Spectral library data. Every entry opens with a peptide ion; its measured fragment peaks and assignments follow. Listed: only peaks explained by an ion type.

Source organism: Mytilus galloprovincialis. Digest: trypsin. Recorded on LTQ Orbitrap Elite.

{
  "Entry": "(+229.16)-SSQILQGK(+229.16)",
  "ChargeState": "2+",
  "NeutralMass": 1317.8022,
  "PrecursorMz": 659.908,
  "mzs": [230.170, 289.206, 317.202, 376.239, 376.275, 404.233, 433.297, 504.297, 514.281, 532.294, 544.328, 561.355, 617.380, 645.377, 674.440, 758.459, 787.524, 886.519, 898.562, 915.583, 943.539, 1002.611],
  "intensities": [999, 171, 168, 108, 226, 137, 504, 309, 133, 824, 53, 524, 329, 712, 578, 507, 204, 370, 78, 115, 152, 213],
  "label": ["cleaved tag", "a1+", "b1+", "a2+", "y1+", "b2+", "y2+", "a3+", "b3-H2O+", "b3+", "y3-NH3+", "y3+", "a4+", "b4+", "y4+", "b5+", "y5+", "b6+", "y6-NH3+", "y6+", "b7+", "y7+"]
}
ID confidence: 99%

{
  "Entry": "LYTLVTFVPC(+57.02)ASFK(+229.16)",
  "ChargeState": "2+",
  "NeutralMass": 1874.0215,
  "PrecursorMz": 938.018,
  "mzs": [136.075, 230.170, 249.160, 277.155, 330.180, 348.191, 360.191, 376.275, 378.203, 416.160, 523.344, 610.376, 681.414, 691.401, 841.446, 920.484],
  "intensities": [194, 999, 134, 224, 101, 67, 351, 565, 146, 85, 394, 265, 397, 80, 381, 89],
  "label": ["immonium Y", "cleaved tag", "a2+", "b2+", "internal VTF-H2O", "internal VTF", "b3-H2O+", "y1+", "b3+", "internal PC(+57.02)AS", "y2+", "y3+", "y4+", "b6+", "y5+", "y6-H2O+"]
}
ID confidence: 99%

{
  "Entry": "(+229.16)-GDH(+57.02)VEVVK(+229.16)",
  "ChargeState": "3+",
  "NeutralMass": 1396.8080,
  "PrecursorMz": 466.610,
  "mzs": [230.170, 287.191, 298.653, 376.276, 402.218, 475.344, 574.413, 596.298, 685.439, 695.365, 703.455, 802.523, 824.404],
  "intensities": [315, 38, 77, 645, 999, 746, 588, 70, 62, 69, 785, 179, 98],
  "label": ["cleaved tag", "b1+", "b3++", "y1+", "b2+", "y2+", "y3+", "b3+", "y4-H2O+", "b4+", "y4+", "y5+", "b5+"]
}
ID confidence: 90%